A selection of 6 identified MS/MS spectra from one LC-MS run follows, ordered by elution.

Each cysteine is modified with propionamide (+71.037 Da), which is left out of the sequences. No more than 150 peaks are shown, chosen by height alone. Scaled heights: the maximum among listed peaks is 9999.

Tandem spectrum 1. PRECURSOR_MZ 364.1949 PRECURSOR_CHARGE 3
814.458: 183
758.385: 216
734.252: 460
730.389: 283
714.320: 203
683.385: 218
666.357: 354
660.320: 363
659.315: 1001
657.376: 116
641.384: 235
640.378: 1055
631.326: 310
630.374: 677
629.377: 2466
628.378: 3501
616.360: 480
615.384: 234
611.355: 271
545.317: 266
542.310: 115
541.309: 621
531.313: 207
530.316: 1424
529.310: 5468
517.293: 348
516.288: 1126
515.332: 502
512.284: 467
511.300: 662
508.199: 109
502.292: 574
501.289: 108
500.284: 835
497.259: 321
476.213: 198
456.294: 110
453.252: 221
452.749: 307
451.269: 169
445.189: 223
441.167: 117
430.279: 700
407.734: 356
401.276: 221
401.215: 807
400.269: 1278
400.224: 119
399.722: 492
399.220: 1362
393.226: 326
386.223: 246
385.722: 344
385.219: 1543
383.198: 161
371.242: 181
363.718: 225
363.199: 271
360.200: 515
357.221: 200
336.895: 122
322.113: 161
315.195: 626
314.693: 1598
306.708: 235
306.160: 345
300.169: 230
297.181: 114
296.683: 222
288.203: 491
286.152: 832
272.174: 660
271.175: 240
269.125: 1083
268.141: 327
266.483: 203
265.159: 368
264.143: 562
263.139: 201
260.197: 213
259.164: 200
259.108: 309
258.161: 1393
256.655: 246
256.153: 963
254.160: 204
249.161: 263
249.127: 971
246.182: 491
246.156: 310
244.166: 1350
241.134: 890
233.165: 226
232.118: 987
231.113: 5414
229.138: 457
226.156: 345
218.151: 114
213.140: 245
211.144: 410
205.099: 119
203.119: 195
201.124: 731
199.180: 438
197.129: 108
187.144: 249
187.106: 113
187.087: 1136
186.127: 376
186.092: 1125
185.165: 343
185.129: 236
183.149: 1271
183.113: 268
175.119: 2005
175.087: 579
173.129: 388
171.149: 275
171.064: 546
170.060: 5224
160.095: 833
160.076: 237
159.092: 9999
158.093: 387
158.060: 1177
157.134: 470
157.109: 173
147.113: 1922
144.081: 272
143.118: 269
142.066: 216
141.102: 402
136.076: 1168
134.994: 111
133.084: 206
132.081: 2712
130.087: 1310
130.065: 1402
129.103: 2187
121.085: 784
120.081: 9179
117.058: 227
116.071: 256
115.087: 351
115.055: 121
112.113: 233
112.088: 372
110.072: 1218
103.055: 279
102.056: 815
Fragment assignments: 147.113 is y1 | 244.166 is y2 | 400.269 is y3 | 529.310 is y4 | 265.159 is y4 2+ | 628.378 is y5 | 314.693 is y5 2+ | 814.458 is y6 | 407.734 is y6 2+ | 129.103 is y1-H2O | 130.087 is y1-NH3 | 226.156 is y2-H2O | 511.300 is y4-H2O | 512.284 is y4-NH3 | 256.153 is y4-H2O 2+ | 611.355 is y5-NH3 | 399.220 is y6-NH3 2+ | 259.108 is b2-H2O | 445.189 is b3-H2O | 102.056 is a1 | 249.127 is a2 | 254.160 is RP internal | 268.141 is ER-H2O internal | 286.152 is ER internal | 385.219 is VER internal | 112.088 is imm. R-NH3 | 120.081 is imm. F | 159.092 is imm. W | 121.085 is imm. F 13C | 160.095 is imm. W 13C | 256.655 is y4-H2O 2+ 13C | 315.195 is y5 2+ 13C | 386.223 is VER internal 13C | 399.722 is y6-NH3 2+ 13C | 400.224 is y6-NH3 2+ 13C2 | 401.276 is y3 13C | 530.316 is y4 13C | 629.377 is y5 13C | 630.374 is y5 13C2
Ranked matches:
* EFWVERPK, confident
Formula: C52H75N13O13
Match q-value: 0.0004

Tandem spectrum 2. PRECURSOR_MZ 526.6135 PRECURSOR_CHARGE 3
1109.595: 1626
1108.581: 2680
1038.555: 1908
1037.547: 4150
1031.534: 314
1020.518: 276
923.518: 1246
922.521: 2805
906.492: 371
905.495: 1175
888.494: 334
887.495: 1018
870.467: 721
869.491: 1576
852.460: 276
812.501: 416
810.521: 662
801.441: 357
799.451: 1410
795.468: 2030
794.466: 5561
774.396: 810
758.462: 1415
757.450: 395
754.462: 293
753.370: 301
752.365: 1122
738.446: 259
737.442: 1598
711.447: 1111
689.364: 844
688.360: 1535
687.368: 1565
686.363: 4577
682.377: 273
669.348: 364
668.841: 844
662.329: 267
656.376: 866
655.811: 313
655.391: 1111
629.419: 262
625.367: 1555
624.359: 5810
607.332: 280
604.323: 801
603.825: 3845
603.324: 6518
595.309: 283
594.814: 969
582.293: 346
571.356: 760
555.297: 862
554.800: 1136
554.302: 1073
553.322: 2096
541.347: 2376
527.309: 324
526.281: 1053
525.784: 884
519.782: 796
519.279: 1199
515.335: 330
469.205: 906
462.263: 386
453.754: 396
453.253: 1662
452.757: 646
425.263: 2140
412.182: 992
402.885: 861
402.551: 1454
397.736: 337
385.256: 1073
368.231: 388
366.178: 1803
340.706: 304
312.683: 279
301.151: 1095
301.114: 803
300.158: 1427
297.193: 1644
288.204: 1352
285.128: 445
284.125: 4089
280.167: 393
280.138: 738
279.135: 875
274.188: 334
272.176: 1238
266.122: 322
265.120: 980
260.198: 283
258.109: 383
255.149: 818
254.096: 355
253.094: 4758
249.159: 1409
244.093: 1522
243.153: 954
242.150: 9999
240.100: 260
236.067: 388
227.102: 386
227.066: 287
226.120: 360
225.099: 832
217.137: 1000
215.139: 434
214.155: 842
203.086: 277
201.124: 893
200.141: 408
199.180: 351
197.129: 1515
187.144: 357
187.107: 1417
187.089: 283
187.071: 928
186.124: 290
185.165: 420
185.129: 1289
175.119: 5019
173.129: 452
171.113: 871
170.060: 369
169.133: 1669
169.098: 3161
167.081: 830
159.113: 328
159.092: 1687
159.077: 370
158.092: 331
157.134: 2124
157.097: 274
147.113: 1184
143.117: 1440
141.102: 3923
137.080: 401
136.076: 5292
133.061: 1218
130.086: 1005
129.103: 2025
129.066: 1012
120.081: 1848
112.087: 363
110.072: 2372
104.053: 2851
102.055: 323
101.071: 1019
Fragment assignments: 175.119 is y1 | 288.204 is y2 | 425.263 is y3 | 553.322 is y4 | 624.359 is y5 | 312.683 is y5 2+ | 737.442 is y6 | 794.466 is y7 | 397.736 is y7 2+ | 922.521 is y8 | 1037.547 is y9 | 519.279 is y9 2+ | 1108.581 is y10 | 554.800 is y10 2+ | 603.324 is y11 2+ | 668.841 is y12 2+ | 129.066 is b2 | 242.150 is b3 | 158.092 is y1-NH3 | 607.332 is y5-NH3 | 905.495 is y8-NH3 | 453.253 is y8-NH3 2+ | 1020.518 is y9-NH3 | 594.814 is y11-NH3 2+ | 101.071 is a2 | 214.155 is a3 | 141.102 is PA-CO internal | 143.117 is GL-CO internal | 159.077 is AD-CO internal | 169.098 is PA internal | 171.113 is GL internal | 187.071 is AD internal | 244.093 is DQ internal | 284.125 is PAD internal | 301.114 is DQG internal | 412.182 is PADQ internal | 469.205 is PADQG internal | 582.293 is PADQGI internal | 104.053 is imm. M | 110.072 is imm. H | 112.087 is imm. R-NH3 | 243.153 is b3 13C | 285.128 is PAD internal 13C | 453.754 is y8-NH3 2+ 13C | 519.782 is y9 2+ 13C | 555.297 is y10 2+ 13C | 603.825 is y11 2+ 13C | 604.323 is y11 2+ 13C2 | 625.367 is y5 13C | 669.348 is y12 2+ 13C | 738.446 is y6 13C | 795.468 is y7 13C | 906.492 is y8-NH3 13C | 923.518 is y8 13C | 1038.555 is y9 13C
Ranked matches:
* AGLMPADQGIAQHLR, confident
Formula: C67H112N22O20S
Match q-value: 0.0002
Likely also present: AIDVNGVPLR, charge 2, m/z 527.31; its peaks: 185.129 is b2 | 300.158 is b3 | 385.256 is y3 | 541.347 is y5 | 655.391 is y6 | 754.462 is y7 | 869.491 is y8

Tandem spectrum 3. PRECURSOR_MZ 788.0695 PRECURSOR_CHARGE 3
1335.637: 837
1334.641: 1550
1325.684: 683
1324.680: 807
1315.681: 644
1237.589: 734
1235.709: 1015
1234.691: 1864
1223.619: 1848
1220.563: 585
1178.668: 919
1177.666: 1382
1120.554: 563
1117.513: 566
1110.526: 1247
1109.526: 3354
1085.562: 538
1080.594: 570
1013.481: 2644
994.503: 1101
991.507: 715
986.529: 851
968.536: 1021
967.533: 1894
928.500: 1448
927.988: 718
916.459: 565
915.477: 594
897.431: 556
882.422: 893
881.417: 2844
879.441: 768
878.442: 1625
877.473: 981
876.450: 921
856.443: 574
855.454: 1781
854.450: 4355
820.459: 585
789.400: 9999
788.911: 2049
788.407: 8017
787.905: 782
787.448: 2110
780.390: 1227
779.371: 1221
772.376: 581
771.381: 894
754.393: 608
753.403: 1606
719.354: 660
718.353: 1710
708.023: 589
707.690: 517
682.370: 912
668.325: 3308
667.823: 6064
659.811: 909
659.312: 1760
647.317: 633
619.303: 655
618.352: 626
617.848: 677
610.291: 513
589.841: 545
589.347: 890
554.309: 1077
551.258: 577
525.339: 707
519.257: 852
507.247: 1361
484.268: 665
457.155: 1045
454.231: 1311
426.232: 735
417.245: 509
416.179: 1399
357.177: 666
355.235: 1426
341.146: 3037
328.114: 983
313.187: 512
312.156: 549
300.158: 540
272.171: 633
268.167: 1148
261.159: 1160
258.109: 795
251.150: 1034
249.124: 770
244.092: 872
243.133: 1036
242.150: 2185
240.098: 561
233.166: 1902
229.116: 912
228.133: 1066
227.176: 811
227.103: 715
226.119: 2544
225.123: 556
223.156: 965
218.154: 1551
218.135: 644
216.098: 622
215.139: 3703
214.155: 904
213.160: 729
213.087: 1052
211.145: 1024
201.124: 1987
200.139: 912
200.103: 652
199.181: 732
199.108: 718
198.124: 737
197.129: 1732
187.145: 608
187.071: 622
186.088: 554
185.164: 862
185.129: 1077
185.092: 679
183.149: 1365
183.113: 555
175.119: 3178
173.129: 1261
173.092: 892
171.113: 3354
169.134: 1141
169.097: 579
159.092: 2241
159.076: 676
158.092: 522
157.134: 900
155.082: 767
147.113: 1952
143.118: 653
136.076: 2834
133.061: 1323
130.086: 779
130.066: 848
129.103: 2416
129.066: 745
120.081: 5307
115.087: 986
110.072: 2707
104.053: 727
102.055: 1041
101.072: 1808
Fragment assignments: 175.119 is y1 | 417.245 is y3 | 554.309 is y4 | 682.370 is y5 | 753.403 is y6 | 854.450 is y7 | 967.533 is y8 | 484.268 is y8 2+ | 1177.666 is y10 | 589.347 is y10 2+ | 1234.691 is y11 | 617.848 is y11 2+ | 707.690 is y19 3+ | 171.113 is b2 | 242.150 is b3 | 454.231 is b5 | 158.092 is y1-NH3 | 143.118 is a2 | 214.155 is a3 | 426.232 is a5 | 226.119 is GAP internal | 268.167 is LGP internal | 300.158 is ELG internal | 328.114 is PDD internal | 341.146 is GAPD internal | 457.155 is PDDE internal | 101.072 is imm. Q | 102.055 is imm. E | 110.072 is imm. H | 618.352 is y11 2+ 13C | 708.023 is y19 3+ 13C | 855.454 is y7 13C | 968.536 is y8 13C | 1178.668 is y10 13C
Ranked matches:
* IGAPDDESTELGPLITAQHLER, confident
Formula: C101H164N28O37
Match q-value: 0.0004

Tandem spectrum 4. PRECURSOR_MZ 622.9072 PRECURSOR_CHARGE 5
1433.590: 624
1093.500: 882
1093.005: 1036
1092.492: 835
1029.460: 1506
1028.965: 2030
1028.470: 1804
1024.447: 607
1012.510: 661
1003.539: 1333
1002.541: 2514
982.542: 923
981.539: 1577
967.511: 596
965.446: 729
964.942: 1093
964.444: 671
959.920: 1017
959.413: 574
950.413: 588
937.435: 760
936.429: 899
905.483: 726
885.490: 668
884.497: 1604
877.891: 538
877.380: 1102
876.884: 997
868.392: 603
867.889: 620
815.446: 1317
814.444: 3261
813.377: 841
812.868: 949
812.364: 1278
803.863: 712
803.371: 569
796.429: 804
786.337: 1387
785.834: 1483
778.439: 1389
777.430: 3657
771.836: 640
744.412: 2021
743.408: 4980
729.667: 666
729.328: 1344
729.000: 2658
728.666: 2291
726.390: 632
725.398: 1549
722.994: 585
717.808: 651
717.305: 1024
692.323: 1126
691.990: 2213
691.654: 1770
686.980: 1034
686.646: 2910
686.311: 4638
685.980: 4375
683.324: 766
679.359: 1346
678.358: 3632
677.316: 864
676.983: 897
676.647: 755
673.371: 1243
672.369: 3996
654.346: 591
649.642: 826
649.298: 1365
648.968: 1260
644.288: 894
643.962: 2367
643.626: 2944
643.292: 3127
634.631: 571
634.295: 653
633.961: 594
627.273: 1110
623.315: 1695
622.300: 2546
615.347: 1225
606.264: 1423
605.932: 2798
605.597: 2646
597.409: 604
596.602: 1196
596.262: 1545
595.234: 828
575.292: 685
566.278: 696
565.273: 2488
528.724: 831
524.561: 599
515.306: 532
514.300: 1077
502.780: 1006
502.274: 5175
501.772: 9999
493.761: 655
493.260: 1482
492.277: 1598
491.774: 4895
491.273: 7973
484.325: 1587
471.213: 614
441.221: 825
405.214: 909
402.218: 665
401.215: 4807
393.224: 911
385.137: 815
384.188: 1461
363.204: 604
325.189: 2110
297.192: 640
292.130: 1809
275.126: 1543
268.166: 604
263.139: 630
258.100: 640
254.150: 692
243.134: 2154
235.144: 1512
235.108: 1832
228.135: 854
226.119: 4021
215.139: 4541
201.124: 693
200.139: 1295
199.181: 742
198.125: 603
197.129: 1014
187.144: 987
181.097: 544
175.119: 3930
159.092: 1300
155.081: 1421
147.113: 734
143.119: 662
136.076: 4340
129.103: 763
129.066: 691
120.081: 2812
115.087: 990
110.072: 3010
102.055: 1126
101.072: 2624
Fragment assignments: 175.119 is y1 | 401.215 is y3 | 514.300 is y4 | 615.347 is y5 | 672.369 is y6 | 743.408 is y7 | 814.444 is y8 | 275.126 is b2 | 627.273 is b6 | 471.213 is b8 2+ | 528.724 is b9 2+ | 1433.590 is b12 | 717.305 is b12 2+ | 785.834 is b13 2+ | 605.597 is b15 3+ | 964.444 is b16 2+ | 643.292 is b16 3+ | 1028.470 is b17 2+ | 685.980 is b17 3+ | 1092.492 is b18 2+ | 728.666 is b18 3+ | 384.188 is y3-NH3 | 725.398 is y7-H2O | 363.204 is y7-H2O 2+ | 796.429 is y8-H2O | 101.072 is imm. Q | 102.055 is imm. E | 110.072 is imm. H | 120.081 is imm. F | 136.076 is imm. Y | 159.092 is imm. W | 402.218 is y3 13C | 515.306 is y4 13C | 605.932 is b15 3+ 13C | 606.264 is b15 3+ 13C2 | 643.626 is b16 3+ 13C | 643.962 is b16 3+ 13C2 | 673.371 is y6 13C | 686.311 is b17 3+ 13C | 686.646 is b17 3+ 13C2 | 686.980 is b17 3+ 13C3 | 717.808 is b12 2+ 13C | 729.000 is b18 3+ 13C | 729.328 is b18 3+ 13C2 | 729.667 is b18 3+ 13C3 | 744.412 is y7 13C | 786.337 is b13 2+ 13C | 815.446 is y8 13C | 964.942 is b16 2+ 13C | 965.446 is b16 2+ 13C2 | 1028.965 is b17 2+ 13C | 1029.460 is b17 2+ 13C2
Ranked matches:
* HHAGSHWQDYVDHPFLQQLAAGTLPER, confident
Formula: C140H200N42O40
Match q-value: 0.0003

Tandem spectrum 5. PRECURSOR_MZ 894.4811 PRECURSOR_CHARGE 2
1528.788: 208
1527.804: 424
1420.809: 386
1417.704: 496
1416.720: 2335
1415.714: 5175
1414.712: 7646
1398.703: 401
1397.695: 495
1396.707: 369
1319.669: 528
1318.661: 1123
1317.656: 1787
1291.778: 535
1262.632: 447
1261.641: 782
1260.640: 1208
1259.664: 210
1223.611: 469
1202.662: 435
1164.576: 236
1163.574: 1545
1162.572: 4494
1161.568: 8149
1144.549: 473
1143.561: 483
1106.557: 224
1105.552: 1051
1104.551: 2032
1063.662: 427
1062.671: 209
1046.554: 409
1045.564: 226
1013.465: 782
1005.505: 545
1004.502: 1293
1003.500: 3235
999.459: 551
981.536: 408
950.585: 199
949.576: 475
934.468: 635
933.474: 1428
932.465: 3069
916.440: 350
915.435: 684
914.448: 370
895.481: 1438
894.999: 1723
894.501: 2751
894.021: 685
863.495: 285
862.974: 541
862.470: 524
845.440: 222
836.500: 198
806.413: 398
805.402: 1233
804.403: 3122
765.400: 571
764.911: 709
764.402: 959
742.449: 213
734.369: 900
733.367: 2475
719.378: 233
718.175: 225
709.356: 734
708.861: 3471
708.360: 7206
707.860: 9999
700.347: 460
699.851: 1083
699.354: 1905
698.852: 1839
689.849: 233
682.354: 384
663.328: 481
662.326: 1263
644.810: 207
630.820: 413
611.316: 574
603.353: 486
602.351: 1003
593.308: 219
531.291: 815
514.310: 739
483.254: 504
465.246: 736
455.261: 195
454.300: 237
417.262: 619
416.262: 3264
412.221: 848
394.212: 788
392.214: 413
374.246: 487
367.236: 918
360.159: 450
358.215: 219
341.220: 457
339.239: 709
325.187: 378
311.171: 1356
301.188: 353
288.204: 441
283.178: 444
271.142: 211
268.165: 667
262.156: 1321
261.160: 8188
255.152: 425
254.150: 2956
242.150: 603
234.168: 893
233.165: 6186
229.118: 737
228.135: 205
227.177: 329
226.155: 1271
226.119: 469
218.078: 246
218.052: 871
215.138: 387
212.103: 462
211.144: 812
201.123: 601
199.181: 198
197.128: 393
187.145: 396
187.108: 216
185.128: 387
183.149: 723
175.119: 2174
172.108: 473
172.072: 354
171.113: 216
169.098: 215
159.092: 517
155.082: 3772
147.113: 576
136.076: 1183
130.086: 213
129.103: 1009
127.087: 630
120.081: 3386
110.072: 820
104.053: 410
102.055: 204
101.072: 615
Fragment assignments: 175.119 is y1 | 288.204 is y2 | 416.262 is y3 | 531.291 is y4 | 662.326 is y5 | 733.367 is y6 | 804.403 is y7 | 932.465 is y8 | 1003.500 is y9 | 1104.551 is y10 | 1161.568 is y11 | 1260.640 is y12 | 630.820 is y12 2+ | 1317.656 is y13 | 1414.712 is y14 | 707.860 is y14 2+ | 1527.804 is y15 | 764.402 is y15 2+ | 261.160 is b2 | 374.246 is b3 | 914.448 is y8-H2O | 915.435 is y8-NH3 | 1143.561 is y11-H2O | 1144.549 is y11-NH3 | 1396.707 is y14-H2O | 1397.695 is y14-NH3 | 698.852 is y14-H2O 2+ | 699.354 is y14-NH3 2+ | 233.165 is a2 | 127.087 is PG-CO internal | 155.082 is PG internal | 183.149 is LP-CO internal | 211.144 is LP internal | 242.150 is QL internal | 254.150 is PGV internal | 268.165 is LPG internal | 271.142 is AQA internal | 311.171 is PGVG internal | 358.215 is FLP internal | 367.236 is LPGV internal | 412.221 is PGVGT internal | 483.254 is PGVGTA internal | 101.072 is imm. Q | 104.053 is imm. M | 120.081 is imm. F | 234.168 is a2 13C | 255.152 is PGV internal 13C | 417.262 is y3 13C | 663.328 is y5 13C | 699.851 is y14-NH3 2+ 13C | 700.347 is y14-NH3 2+ 13C2 | 708.360 is y14 2+ 13C | 708.861 is y14 2+ 13C2 | 734.369 is y6 13C | 805.402 is y7 13C | 916.440 is y8-NH3 13C | 933.474 is y8 13C | 1004.502 is y9 13C | 1005.505 is y9 13C2 | 1105.552 is y10 13C | 1106.557 is y10 13C2 | 1162.572 is y11 13C | 1163.574 is y11 13C2 | 1164.576 is y11 13C3 | 1261.641 is y12 13C | 1318.661 is y13 13C | 1319.669 is y13 13C2 | 1398.703 is y14-NH3 13C | 1415.714 is y14 13C | 1416.720 is y14 13C2
Ranked matches:
* LFLPGVGTAQAAMDQLR, confident
Formula: C79H130N22O23S
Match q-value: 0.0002

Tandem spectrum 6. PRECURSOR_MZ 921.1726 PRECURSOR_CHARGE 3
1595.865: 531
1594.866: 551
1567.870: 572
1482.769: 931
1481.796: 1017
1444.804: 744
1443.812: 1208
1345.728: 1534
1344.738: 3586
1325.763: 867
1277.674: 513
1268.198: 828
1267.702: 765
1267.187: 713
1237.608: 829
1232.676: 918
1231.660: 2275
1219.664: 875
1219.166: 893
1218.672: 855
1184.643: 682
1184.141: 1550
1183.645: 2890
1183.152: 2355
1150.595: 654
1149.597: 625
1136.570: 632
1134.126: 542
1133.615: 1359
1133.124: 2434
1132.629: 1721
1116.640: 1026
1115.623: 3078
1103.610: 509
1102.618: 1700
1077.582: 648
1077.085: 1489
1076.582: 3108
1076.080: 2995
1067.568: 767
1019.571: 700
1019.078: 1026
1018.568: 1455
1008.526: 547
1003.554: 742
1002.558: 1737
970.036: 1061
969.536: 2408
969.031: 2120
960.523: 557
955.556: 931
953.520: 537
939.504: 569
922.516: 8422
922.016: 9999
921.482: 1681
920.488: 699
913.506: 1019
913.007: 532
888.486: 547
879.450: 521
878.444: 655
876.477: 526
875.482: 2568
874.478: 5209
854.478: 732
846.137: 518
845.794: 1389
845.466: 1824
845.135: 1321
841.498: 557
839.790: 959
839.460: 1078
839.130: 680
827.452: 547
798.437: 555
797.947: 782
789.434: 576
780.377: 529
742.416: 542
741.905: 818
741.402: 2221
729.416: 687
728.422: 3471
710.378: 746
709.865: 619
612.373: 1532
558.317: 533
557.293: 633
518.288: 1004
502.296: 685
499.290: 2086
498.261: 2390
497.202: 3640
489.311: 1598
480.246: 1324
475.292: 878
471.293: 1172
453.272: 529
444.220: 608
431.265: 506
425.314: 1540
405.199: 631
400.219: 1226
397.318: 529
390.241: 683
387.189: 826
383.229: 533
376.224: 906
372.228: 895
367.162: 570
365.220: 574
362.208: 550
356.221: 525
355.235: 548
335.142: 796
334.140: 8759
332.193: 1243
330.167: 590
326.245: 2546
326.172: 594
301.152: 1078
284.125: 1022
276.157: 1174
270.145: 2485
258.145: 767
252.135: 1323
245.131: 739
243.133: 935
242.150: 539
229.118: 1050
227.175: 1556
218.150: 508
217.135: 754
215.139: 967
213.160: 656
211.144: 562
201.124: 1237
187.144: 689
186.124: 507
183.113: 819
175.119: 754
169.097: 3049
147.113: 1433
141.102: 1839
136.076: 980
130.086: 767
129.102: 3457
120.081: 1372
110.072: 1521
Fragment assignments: 147.113 is y1 | 218.150 is y2 | 332.193 is y3 | 431.265 is y4 | 502.296 is y5 | 874.478 is y9 | 1002.558 is y10 | 1344.738 is y13 | 1481.796 is y14 | 741.402 is y14 2+ | 1594.866 is y15 | 797.947 is y15 2+ | 854.478 is y16 2+ | 969.031 is y18 2+ | 1018.568 is y19 2+ | 1076.080 is y20 2+ | 1132.629 is y21 2+ | 1183.152 is y22 2+ | 1218.672 is y23 2+ | 1267.187 is y24 2+ | 845.135 is y24 3+ | 229.118 is b2 | 326.172 is b3 | 498.261 is b5 | 129.102 is y1-H2O | 130.086 is y1-NH3 | 789.434 is y15-NH3 2+ | 960.523 is y18-NH3 2+ | 1067.568 is y20-NH3 2+ | 480.246 is b5-H2O | 1149.597 is b11-H2O | 1150.595 is b11-NH3 | 201.124 is a2 | 242.150 is AAV internal | 252.135 is PAT-H2O internal | 270.145 is PAT internal | 284.125 is DPA internal | 330.167 is TLD internal | 355.235 is QII internal | 383.229 is PATL internal | 110.072 is imm. H | 120.081 is imm. F | 741.905 is y14 2+ 13C | 845.466 is y24 3+ 13C | 845.794 is y24 3+ 13C2 | 875.482 is y9 13C | 876.477 is y9 13C2 | 969.536 is y18 2+ 13C | 970.036 is y18 2+ 13C2 | 1003.554 is y10 13C | 1019.078 is y19 2+ 13C | 1019.571 is y19 2+ 13C2 | 1076.582 is y20 2+ 13C | 1077.085 is y20 2+ 13C2 | 1077.582 is y20 2+ 13C3 | 1133.124 is y21 2+ 13C | 1183.645 is y22 2+ 13C | 1184.141 is y22 2+ 13C2 | 1184.643 is y22 2+ 13C3 | 1219.166 is y23 2+ 13C | 1219.664 is y23 2+ 13C2 | 1595.865 is y15 13C
Ranked matches:
* LDPATLDVTQIIHNDIKPFGAAVNAK, confident
Formula: C124H201N33O38
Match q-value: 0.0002
Likely also present: KGDVVIEFNLPLLEEK, charge 2, m/z 922.02; its peaks: 186.124 is b2 | 276.157 is y2 | 301.152 is b3 | 400.219 is b4 | 405.199 is y3 | 499.290 is b5 | 612.373 is b6 | 728.422 is y6 | 841.498 is y7 | 888.486 is b8 | 1102.618 is y9 | 1231.660 is y10 | 1443.812 is y12 | 1567.870 is b14

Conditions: The protein sample was treated with trypsin for digestion. Which instrument? Q Exactive.